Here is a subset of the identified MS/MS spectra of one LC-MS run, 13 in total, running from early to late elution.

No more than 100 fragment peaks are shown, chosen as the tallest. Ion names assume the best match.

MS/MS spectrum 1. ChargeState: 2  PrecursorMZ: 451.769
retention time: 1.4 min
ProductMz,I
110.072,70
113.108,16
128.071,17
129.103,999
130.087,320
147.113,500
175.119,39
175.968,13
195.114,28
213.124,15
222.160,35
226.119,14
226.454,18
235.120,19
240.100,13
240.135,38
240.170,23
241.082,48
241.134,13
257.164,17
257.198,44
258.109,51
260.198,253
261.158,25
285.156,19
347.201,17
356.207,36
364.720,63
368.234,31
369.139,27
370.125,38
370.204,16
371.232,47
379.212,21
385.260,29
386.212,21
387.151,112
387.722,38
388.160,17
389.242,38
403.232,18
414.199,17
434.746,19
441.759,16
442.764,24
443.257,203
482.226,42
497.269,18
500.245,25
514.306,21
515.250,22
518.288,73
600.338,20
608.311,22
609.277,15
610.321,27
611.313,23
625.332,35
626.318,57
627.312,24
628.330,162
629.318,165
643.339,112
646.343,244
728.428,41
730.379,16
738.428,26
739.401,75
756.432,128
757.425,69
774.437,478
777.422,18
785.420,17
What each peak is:
m/z 147.113: y1
m/z 260.198: y2
m/z 389.242: y3
m/z 518.288: y4
m/z 646.343: y5
m/z 774.437: y6
m/z 387.722: y6²⁺
m/z 257.198: b2
m/z 385.260: b3
m/z 514.306: b4
m/z 643.339: b5
m/z 756.432: b6
m/z 129.103: y1-H2O
m/z 130.087: y1-NH3
m/z 371.232: y3-H2O
m/z 628.330: y5-H2O
m/z 629.318: y5-NH3
m/z 379.212: y6-NH3²⁺
m/z 240.170: b2-NH3
m/z 368.234: b3-NH3
m/z 497.269: b4-NH3
m/z 625.332: b5-H2O
m/z 626.318: b5-NH3
m/z 738.428: b6-H2O
m/z 739.401: b6-NH3
m/z 370.204: b6-NH3²⁺
m/z 728.428: a6
m/z 442.764: precursor-H2O²⁺
m/z 443.257: precursor-NH3²⁺
m/z 240.100: int QE-H2O
m/z 257.164: int KQ
m/z 258.109: int QE
m/z 387.151: int QEE
m/z 515.250: int KQEE
Suggested sequence: KKQEELK (prob. 0.99)
Calculated monoisotopic mass: 901.5233 Da | Share of listed intensity explained: 81% | Observed mass: 901.523 Da

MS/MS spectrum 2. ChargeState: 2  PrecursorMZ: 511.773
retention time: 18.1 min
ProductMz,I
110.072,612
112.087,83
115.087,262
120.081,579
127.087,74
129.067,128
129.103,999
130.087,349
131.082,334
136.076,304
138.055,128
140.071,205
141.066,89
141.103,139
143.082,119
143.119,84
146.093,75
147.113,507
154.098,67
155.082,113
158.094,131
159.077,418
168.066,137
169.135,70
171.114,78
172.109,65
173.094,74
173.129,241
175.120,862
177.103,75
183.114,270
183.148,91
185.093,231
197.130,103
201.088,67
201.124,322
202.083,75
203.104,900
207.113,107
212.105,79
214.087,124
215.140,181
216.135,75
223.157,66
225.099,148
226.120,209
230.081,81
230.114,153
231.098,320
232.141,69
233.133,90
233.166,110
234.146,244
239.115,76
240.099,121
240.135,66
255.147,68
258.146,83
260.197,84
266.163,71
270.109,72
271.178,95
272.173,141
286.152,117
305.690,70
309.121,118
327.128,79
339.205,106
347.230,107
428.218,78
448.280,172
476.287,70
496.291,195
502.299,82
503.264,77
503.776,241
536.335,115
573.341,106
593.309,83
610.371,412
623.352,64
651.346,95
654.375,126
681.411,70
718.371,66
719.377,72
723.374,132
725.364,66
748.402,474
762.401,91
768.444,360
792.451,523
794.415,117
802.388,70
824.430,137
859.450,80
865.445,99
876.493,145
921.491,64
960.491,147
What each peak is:
m/z 147.113: y1
m/z 234.146: y2
m/z 347.230: y3
m/z 448.280: y4
m/z 792.451: y8
m/z 921.491: y9
m/z 231.098: b2
m/z 129.103: y1-H2O
m/z 130.087: y1-NH3
m/z 216.135: y2-H2O
m/z 270.109: b3-H2O
m/z 203.104: a2
m/z 503.264: precursor-NH3²⁺
Suggested sequence: TEGSSITLSK (prob. 0.99)
Calculated monoisotopic mass: 1021.5292 Da | Share of listed intensity explained: 25% | Observed mass: 1021.531 Da
Likely also present: SAAASSMSALK (2+), giving b2 159.077, b3 230.114, y2 260.197, y7 723.374, y8 794.415, y9 865.445

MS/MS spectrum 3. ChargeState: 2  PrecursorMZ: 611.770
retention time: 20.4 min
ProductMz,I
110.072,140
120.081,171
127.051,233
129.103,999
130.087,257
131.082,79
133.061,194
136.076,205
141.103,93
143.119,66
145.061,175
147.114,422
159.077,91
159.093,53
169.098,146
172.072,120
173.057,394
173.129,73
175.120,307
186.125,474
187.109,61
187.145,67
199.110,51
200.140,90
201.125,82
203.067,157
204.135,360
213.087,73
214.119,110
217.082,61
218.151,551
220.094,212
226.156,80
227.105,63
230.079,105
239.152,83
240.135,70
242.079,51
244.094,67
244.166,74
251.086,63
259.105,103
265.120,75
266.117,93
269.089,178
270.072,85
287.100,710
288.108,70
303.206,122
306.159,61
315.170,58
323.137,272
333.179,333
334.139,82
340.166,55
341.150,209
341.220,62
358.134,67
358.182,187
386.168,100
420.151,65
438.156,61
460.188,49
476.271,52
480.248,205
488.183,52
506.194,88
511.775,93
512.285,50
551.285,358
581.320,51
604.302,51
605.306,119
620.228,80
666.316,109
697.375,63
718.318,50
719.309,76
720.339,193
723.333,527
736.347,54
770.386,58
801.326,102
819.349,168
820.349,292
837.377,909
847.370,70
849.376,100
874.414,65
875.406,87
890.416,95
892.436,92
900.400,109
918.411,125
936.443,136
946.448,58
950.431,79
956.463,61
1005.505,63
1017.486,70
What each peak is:
m/z 147.114: y1
m/z 218.151: y2
m/z 333.179: y3
m/z 480.248: y4
m/z 551.285: y5
m/z 666.316: y6
m/z 723.333: y7
m/z 837.377: y8
m/z 936.443: y9
m/z 173.057: b2
m/z 287.100: b3
m/z 386.168: b4
m/z 129.103: y1-H2O
m/z 130.087: y1-NH3
m/z 200.140: y2-H2O
m/z 201.125: y2-NH3
m/z 315.170: y3-H2O
m/z 820.349: y8-NH3
m/z 269.089: b3-H2O
m/z 270.072: b3-NH3
m/z 145.061: a2
m/z 259.105: a3
m/z 172.072: int NG
m/z 186.125: int NV-CO
m/z 214.119: int NV
m/z 230.079: int DN
m/z 244.094: int GDA
m/z 334.139: int DAF
m/z 120.081: immonium F
Suggested sequence: GDNVNGDAFDAK (prob. 0.99)
Calculated monoisotopic mass: 1221.5262 Da | Share of listed intensity explained: 54% | Observed mass: 1221.525 Da

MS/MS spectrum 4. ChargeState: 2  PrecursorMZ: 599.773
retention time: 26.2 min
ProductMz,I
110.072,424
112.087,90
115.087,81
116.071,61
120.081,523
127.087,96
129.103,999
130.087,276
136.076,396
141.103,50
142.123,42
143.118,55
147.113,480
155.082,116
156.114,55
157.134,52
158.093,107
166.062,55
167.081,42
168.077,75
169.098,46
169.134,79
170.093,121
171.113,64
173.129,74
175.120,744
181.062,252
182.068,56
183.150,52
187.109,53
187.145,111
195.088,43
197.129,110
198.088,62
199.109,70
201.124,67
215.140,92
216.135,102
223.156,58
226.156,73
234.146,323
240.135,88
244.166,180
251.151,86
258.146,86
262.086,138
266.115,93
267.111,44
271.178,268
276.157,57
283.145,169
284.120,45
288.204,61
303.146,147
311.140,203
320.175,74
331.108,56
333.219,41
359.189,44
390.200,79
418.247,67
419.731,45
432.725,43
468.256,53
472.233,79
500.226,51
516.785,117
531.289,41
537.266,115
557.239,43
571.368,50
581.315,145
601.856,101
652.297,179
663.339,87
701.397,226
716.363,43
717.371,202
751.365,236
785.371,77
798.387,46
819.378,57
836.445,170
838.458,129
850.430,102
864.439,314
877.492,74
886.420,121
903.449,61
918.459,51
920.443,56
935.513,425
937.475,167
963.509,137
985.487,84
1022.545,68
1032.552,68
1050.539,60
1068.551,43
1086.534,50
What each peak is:
m/z 147.113: y1
m/z 276.157: y2
m/z 390.200: y3
m/z 537.266: y4
m/z 652.297: y5
m/z 751.365: y6
m/z 850.430: y7
m/z 937.475: y8
m/z 262.086: b2
m/z 129.103: y1-H2O
m/z 130.087: y1-NH3
m/z 258.146: y2-H2O
m/z 920.443: y8-NH3
m/z 198.088: b2-CH4SO
m/z 331.108: b3-H2O
m/z 120.081: immonium F
Suggested sequence: NM(ox)SVVDFNEK (prob. 0.99)
Calculated monoisotopic mass: 1197.5336 Da | Share of listed intensity explained: 28% | Observed mass: 1197.531 Da

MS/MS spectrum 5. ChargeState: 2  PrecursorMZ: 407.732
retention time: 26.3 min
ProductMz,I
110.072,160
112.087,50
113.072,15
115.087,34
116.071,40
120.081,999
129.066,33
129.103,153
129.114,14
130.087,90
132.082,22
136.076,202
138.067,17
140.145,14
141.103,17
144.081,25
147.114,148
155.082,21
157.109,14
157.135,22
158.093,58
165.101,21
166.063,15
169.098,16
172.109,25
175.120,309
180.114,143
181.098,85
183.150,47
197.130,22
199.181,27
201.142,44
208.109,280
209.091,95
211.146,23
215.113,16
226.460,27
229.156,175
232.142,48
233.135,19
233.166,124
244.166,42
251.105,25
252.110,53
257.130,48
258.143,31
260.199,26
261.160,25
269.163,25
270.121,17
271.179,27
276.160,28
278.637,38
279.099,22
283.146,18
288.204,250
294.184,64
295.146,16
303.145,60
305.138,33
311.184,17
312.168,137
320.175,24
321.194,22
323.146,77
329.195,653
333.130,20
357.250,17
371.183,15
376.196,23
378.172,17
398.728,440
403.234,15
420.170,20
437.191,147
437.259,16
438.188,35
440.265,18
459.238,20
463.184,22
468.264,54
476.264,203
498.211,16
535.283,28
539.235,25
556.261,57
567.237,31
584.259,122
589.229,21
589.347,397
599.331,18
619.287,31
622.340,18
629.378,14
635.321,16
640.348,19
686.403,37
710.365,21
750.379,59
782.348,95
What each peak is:
m/z 175.120: y1
m/z 232.142: y2
m/z 329.195: y3
m/z 476.264: y4
m/z 589.347: y5
m/z 686.403: y6
m/z 640.348: b6
m/z 157.109: y1-H2O
m/z 158.093: y1-NH3
m/z 215.113: y2-NH3
m/z 311.184: y3-H2O
m/z 312.168: y3-NH3
m/z 459.238: y4-NH3
m/z 208.109: b2-H2O
m/z 209.091: b2-NH3
m/z 321.194: b3-H2O
m/z 468.264: b4-H2O
m/z 622.340: b6-H2O
m/z 398.728: precursor-H2O²⁺
m/z 155.082: int PG
m/z 183.150: int PL-CO
m/z 211.146: int PL
m/z 233.166: int LF-CO
m/z 261.160: int LF
m/z 112.087: immonium R-NH3
m/z 120.081: immonium F
m/z 129.114: immonium R
Suggested sequence: QPLFPGR (prob. 0.99)
Calculated monoisotopic mass: 813.4497 Da | Share of listed intensity explained: 55% | Observed mass: 813.449 Da

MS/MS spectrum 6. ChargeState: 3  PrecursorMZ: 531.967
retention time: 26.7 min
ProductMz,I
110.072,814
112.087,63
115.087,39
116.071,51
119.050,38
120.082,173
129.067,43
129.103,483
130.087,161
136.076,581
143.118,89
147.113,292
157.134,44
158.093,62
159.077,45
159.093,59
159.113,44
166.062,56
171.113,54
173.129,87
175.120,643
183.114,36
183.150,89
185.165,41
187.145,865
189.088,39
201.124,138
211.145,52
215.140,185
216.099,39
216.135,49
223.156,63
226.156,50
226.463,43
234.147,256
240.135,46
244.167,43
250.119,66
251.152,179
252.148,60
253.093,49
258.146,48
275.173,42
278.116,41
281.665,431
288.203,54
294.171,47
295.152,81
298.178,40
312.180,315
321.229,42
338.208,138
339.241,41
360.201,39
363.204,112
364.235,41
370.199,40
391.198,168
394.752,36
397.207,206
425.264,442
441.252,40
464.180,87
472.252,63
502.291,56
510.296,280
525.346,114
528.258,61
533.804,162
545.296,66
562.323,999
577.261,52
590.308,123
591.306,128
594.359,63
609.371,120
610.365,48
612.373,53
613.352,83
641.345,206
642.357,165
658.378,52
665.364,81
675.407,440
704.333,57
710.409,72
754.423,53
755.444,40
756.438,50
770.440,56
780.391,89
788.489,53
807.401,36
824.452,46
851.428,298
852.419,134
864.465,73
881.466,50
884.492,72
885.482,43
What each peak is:
m/z 147.113: y1
m/z 234.147: y2
m/z 397.207: y3
m/z 510.296: y4
m/z 609.371: y5
m/z 710.409: y6
m/z 824.452: y7
m/z 881.466: y8
m/z 226.156: b2
m/z 339.241: b3
m/z 525.346: b5
m/z 612.373: b6
m/z 770.440: b8
m/z 884.492: b9
m/z 129.103: y1-H2O
m/z 130.087: y1-NH3
m/z 216.135: y2-H2O
m/z 321.229: b3-H2O
m/z 594.359: b6-H2O
m/z 298.178: b6-NH3²⁺
m/z 533.804: b11-H2O²⁺
m/z 136.076: immonium Y
Suggested sequence: KPLSVSTGNTVLYSK (prob. 0.99)
Calculated monoisotopic mass: 1592.8774 Da | Share of listed intensity explained: 24% | Observed mass: 1592.879 Da

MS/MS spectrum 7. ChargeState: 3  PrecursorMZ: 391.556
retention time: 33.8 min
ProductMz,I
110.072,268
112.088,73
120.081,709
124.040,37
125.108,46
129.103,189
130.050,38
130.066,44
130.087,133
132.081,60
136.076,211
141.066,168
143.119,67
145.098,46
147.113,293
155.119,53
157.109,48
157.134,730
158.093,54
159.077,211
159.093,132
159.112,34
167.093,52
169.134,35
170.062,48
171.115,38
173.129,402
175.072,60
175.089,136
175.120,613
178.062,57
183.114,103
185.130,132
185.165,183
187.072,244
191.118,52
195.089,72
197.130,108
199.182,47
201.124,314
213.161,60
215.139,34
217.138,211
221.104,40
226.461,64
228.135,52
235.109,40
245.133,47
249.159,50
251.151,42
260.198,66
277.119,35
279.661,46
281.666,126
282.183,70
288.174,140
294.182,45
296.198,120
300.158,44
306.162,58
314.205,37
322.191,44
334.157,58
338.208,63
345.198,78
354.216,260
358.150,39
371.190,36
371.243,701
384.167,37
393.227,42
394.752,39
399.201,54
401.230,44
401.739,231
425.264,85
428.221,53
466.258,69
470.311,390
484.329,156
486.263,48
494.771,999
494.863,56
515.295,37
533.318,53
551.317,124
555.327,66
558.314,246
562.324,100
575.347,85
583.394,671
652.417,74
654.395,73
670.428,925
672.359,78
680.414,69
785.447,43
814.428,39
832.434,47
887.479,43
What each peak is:
m/z 175.120: y1
m/z 575.347: y4
m/z 288.174: y4²⁺
m/z 345.198: y5²⁺
m/z 401.739: y6²⁺
m/z 466.258: y7²⁺
m/z 494.771: y8²⁺
m/z 551.317: y9²⁺
m/z 185.130: b2
m/z 371.190: b4
m/z 157.109: y1-H2O
m/z 158.093: y1-NH3
m/z 558.314: y4-NH3
m/z 279.661: y4-NH3²⁺
m/z 672.359: y5-NH3
m/z 785.447: y6-NH3
m/z 393.227: y6-NH3²⁺
m/z 486.263: y8-NH3²⁺
m/z 157.134: a2
m/z 300.158: int LGE
m/z 401.230: int PFR
m/z 112.088: immonium R-NH3
m/z 120.081: immonium F
Suggested sequence: ALGELNPFRR (prob. 0.99)
Calculated monoisotopic mass: 1171.6462 Da | Share of listed intensity explained: 33% | Observed mass: 1171.646 Da

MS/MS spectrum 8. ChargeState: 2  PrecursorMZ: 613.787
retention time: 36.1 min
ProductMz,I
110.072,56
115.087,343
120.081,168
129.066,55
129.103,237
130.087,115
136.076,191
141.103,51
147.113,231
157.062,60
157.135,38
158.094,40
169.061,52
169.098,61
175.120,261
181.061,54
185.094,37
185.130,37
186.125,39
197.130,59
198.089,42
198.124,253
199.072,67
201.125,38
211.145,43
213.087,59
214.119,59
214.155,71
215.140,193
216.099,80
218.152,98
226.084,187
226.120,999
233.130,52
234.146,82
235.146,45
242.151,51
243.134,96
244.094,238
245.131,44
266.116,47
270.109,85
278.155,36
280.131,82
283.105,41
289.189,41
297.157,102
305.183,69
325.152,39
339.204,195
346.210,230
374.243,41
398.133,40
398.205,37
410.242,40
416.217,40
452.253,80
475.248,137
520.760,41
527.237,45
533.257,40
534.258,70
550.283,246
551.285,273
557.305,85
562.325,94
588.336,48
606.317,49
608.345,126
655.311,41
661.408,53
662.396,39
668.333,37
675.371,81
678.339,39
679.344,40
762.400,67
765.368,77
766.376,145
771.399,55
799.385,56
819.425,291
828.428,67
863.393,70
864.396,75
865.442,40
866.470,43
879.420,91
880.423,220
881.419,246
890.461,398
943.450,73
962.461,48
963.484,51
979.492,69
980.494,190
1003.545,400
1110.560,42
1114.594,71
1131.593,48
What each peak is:
m/z 147.113: y1
m/z 234.146: y2
m/z 305.183: y3
m/z 452.253: y4
m/z 608.345: y6
m/z 828.428: y8
m/z 943.450: y9
m/z 520.760: y10²⁺
m/z 129.103: y1-H2O
m/z 130.087: y1-NH3
m/z 169.061: b2-H2O
m/z 266.116: b3-H2O
m/z 120.081: immonium F
m/z 136.076: immonium Y
Suggested sequence: EGPDGYGVFASK (prob. 0.90)
Calculated monoisotopic mass: 1225.5615 Da | Share of listed intensity explained: 15% | Observed mass: 1225.559 Da

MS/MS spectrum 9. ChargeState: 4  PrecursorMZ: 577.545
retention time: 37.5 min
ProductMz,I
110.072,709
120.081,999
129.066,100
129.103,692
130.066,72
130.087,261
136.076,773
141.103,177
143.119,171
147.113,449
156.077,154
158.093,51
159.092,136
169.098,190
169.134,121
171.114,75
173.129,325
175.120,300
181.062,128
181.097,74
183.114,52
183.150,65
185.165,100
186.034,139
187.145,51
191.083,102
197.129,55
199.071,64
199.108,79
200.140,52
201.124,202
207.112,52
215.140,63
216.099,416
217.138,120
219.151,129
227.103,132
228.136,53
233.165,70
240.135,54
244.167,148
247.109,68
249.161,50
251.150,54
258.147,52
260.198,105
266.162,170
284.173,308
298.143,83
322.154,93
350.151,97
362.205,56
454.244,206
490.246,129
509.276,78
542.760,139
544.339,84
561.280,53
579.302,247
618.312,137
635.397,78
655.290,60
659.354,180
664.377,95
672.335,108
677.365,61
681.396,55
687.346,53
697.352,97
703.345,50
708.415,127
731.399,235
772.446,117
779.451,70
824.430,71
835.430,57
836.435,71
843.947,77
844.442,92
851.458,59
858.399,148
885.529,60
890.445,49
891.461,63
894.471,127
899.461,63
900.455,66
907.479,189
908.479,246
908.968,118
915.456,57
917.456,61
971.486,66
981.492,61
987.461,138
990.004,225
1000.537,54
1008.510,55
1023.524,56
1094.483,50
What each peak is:
m/z 147.113: y1
m/z 284.173: y2
m/z 659.354: y5
m/z 772.446: y6
m/z 258.147: y6³⁺
m/z 885.529: y7
m/z 843.947: y14²⁺
m/z 908.479: y15²⁺
m/z 990.004: y16²⁺
m/z 201.124: b2
m/z 129.103: y1-H2O
m/z 130.087: y1-NH3
m/z 266.162: y2-H2O
m/z 835.430: y14-NH3²⁺
m/z 899.461: y15-H2O²⁺
m/z 981.492: y16-NH3²⁺
m/z 183.114: b2-H2O
m/z 173.129: a2
m/z 110.072: immonium H
m/z 120.081: immonium F
m/z 136.076: immonium Y
m/z 844.442: y14²⁺+i
Suggested sequence: ISQYEGDRTKEDIIDFIHK (prob. 0.99)
Calculated monoisotopic mass: 2306.1543 Da | Share of listed intensity explained: 44% | Observed mass: 2306.151 Da

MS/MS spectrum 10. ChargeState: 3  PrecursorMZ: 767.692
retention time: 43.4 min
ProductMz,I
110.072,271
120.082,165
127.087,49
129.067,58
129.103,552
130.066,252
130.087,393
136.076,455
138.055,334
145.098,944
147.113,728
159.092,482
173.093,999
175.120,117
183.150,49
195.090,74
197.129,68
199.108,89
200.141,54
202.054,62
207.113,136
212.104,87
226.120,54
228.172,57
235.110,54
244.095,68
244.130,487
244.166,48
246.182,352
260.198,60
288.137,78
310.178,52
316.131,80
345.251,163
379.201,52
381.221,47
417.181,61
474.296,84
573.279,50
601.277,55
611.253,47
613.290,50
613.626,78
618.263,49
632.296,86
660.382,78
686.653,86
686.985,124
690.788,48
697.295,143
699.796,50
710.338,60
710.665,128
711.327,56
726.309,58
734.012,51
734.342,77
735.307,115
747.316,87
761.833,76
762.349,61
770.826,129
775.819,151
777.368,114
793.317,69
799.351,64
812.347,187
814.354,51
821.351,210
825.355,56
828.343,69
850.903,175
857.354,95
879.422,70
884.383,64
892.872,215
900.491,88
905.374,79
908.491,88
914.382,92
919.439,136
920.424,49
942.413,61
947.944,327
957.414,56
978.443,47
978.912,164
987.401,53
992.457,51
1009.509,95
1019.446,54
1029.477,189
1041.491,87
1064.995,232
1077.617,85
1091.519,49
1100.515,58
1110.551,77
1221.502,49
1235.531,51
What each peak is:
m/z 147.113: y1
m/z 246.182: y2
m/z 345.251: y3
m/z 474.296: y4
m/z 908.491: y7
m/z 1110.551: y9
m/z 613.290: y10²⁺
m/z 777.368: y13²⁺
m/z 850.903: y14²⁺
m/z 919.439: y15²⁺
m/z 947.944: y16²⁺
m/z 1029.477: y17²⁺
m/z 686.653: y17³⁺
m/z 1064.995: y18²⁺
m/z 1100.515: y19²⁺
m/z 734.012: y19³⁺
m/z 173.093: b2
m/z 244.130: b3
m/z 601.277: b6
m/z 697.295: b13²⁺
m/z 770.826: b14²⁺
m/z 821.351: b15²⁺
m/z 978.912: b17²⁺
m/z 129.103: y1-H2O
m/z 130.087: y1-NH3
m/z 228.172: y2-H2O
m/z 226.120: b3-H2O
m/z 812.347: b15-H2O²⁺
m/z 1019.446: b18-H2O²⁺
m/z 145.098: a2
m/z 573.279: a6
m/z 195.090: int GH
m/z 207.113: int AY-CO
m/z 235.110: int AY
m/z 288.137: int TW
m/z 316.131: int WE
m/z 417.181: int TWE
m/z 110.072: immonium H
m/z 120.082: immonium F
m/z 136.076: immonium Y
m/z 159.092: immonium W
m/z 686.985: y17³⁺+i
m/z 734.342: y19³⁺+i
Suggested sequence: TAAYGHFGRDDSDFTWEVVK (prob. 0.90)
Calculated monoisotopic mass: 2300.0498 Da | Share of listed intensity explained: 68% | Observed mass: 2300.054 Da

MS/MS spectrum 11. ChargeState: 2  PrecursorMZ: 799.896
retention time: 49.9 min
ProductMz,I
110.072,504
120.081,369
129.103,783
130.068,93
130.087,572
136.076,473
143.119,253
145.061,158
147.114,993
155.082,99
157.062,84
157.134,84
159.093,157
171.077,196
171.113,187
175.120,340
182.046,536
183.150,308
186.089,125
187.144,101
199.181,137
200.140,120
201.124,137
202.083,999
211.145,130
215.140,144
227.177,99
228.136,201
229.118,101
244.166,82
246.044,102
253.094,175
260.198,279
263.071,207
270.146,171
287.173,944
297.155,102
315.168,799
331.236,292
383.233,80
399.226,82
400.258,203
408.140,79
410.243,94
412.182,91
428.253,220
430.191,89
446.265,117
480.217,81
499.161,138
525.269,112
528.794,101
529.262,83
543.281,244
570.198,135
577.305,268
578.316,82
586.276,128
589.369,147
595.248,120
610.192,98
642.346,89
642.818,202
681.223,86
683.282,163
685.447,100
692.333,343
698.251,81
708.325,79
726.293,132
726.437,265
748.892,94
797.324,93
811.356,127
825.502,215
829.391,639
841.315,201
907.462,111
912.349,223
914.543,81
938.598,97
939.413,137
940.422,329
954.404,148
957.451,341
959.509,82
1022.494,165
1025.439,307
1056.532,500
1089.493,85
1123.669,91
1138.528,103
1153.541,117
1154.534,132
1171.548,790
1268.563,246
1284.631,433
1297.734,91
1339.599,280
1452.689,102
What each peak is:
m/z 147.114: y1
m/z 260.198: y2
m/z 331.236: y3
m/z 446.265: y4
m/z 577.305: y5
m/z 692.333: y6
m/z 829.391: y7
m/z 957.451: y8
m/z 1171.548: y10
m/z 586.276: y10²⁺
m/z 1284.631: y11
m/z 642.818: y11²⁺
m/z 145.061: b2
m/z 202.083: b3
m/z 315.168: b4
m/z 428.253: b5
m/z 543.281: b6
m/z 642.346: b7
m/z 907.462: b9
m/z 1022.494: b10
m/z 1153.541: b11
m/z 1268.563: b12
m/z 1339.599: b13
m/z 1452.689: b14
m/z 129.103: y1-H2O
m/z 130.087: y1-NH3
m/z 940.422: y8-NH3
m/z 297.155: b4-H2O
m/z 410.243: b5-H2O
m/z 525.269: b6-H2O
m/z 287.173: a4
m/z 400.258: a5
m/z 143.119: int GL-CO
m/z 171.113: int GL
m/z 199.181: int LL-CO
m/z 200.140: int VQ-CO
m/z 201.124: int LD-CO
m/z 227.177: int LL
m/z 228.136: int VQ
m/z 229.118: int LD
m/z 253.094: int HD
m/z 399.226: int GLLD
m/z 499.161: int HDMD
m/z 110.072: immonium H
Suggested sequence: SGGLLDVQHDMDALK (prob. 0.99)
Calculated monoisotopic mass: 1597.7770 Da | Share of listed intensity explained: 61% | Observed mass: 1597.777 Da

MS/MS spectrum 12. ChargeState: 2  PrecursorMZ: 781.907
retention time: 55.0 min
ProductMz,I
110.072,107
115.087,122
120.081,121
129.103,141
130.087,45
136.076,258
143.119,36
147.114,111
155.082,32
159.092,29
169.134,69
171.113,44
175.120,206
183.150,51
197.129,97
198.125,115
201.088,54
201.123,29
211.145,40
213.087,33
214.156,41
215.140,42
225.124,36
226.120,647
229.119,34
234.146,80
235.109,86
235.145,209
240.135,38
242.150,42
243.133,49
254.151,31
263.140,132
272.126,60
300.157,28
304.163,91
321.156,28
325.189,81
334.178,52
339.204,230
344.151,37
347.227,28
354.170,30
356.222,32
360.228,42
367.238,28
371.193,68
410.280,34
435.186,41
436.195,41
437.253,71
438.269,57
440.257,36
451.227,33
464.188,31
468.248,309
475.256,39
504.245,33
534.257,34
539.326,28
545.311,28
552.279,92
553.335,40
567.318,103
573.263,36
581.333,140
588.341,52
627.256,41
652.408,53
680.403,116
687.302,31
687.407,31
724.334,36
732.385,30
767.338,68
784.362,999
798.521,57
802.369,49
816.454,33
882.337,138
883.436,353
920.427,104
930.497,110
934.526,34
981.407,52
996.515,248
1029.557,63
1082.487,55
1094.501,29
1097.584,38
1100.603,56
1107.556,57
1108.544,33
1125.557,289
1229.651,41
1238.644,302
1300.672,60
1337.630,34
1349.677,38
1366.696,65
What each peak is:
m/z 147.114: y1
m/z 360.228: y4
m/z 475.256: y5
m/z 588.341: y6
m/z 687.407: y7
m/z 816.454: y8
m/z 930.497: y9
m/z 1029.557: y10
m/z 1100.603: y11
m/z 1229.651: y12
m/z 1300.672: y13
m/z 732.385: y14²⁺
m/z 263.140: b2
m/z 334.178: b3
m/z 534.257: b5
m/z 129.103: y1-H2O
m/z 130.087: y1-NH3
m/z 201.123: y2-NH3
m/z 235.145: a2
m/z 136.076: immonium Y
Suggested sequence: VYAEAVNEVLDAAAK (prob. 0.99)
Calculated monoisotopic mass: 1561.7988 Da | Share of listed intensity explained: 17% | Observed mass: 1561.799 Da

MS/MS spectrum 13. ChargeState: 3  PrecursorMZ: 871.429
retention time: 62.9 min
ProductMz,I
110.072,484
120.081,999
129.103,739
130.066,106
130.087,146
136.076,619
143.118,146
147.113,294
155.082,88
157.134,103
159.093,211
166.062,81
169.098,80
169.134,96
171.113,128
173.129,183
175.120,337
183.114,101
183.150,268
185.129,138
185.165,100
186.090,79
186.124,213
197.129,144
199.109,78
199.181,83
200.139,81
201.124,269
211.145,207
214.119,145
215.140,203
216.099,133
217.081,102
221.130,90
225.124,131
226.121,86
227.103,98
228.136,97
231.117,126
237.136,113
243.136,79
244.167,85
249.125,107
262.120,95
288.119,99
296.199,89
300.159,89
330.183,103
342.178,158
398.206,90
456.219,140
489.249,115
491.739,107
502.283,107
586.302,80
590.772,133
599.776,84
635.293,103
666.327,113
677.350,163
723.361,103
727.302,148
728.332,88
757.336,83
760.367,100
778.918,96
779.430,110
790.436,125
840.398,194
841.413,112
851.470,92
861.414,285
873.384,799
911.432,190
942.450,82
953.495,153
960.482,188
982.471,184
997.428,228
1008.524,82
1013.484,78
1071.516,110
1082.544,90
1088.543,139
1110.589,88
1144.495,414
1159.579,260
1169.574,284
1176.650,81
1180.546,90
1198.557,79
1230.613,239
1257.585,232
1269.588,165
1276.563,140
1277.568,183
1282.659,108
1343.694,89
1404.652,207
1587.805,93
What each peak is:
m/z 147.113: y1
m/z 183.114: y3²⁺
m/z 502.283: y4
m/z 760.367: y6
m/z 861.414: y7
m/z 960.482: y8
m/z 1088.543: y9
m/z 1159.579: y10
m/z 1230.613: y11
m/z 1343.694: y12
m/z 237.136: b2
m/z 840.398: b7
m/z 911.432: b8
m/z 456.219: b8²⁺
m/z 982.471: b9
m/z 491.739: b9²⁺
m/z 1198.557: b11
m/z 599.776: b11²⁺
m/z 1269.588: b12
m/z 635.293: b12²⁺
m/z 129.103: y1-H2O
m/z 130.087: y1-NH3
m/z 200.139: y2-H2O
m/z 201.124: y2-NH3
m/z 1071.516: y9-NH3
m/z 1180.546: b11-H2O
m/z 590.772: b11-H2O²⁺
m/z 288.119: int ASE
m/z 110.072: immonium H
m/z 120.081: immonium F
Suggested sequence: VHDDM(ox)LLAASEALAAQVTEEHFAK (prob. 0.99)
Calculated monoisotopic mass: 2611.2588 Da | Share of listed intensity explained: 38% | Observed mass: 2611.265 Da

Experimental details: Protease used: trypsin. Fragment ions were generated by HCD.